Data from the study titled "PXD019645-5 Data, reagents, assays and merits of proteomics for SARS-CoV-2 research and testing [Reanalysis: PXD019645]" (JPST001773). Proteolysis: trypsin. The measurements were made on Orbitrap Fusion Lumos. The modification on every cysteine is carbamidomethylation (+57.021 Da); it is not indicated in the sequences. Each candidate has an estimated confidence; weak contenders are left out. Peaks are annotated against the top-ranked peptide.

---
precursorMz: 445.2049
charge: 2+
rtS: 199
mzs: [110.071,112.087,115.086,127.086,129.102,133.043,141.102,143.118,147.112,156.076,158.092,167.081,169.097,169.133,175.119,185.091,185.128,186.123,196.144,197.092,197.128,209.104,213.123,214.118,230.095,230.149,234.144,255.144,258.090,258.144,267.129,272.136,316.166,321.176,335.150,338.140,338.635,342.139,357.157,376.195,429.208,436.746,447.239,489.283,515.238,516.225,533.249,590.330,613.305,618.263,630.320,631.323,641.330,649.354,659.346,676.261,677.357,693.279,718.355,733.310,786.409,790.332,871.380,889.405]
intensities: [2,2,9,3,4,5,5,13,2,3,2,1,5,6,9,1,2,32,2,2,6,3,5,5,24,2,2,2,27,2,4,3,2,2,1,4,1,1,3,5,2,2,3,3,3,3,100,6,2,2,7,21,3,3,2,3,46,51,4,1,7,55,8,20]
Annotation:
175.12 y1 +R
335.15 y2 +C
533.25 y4 +PT
267.13 y4^2+
693.28 y5 +C
790.33 y6 +P
197.13 b2 +VP
357.16 b3 +C
158.09 y1-17
515.24 y4-18
516.23 y4-17
338.14 y5-18^2+
169.13 a2
889.41 parent
230.10 internal PC-28
258.09 internal PC
112.09 immonium R-17
133.04 immonium C(cam)
Putative IDs:
- VPCPTCR	fairly high
Modifications: only the fixed ones | Share of listed intensity explained: 57% | Backbone bonds with an ion: 5 of 6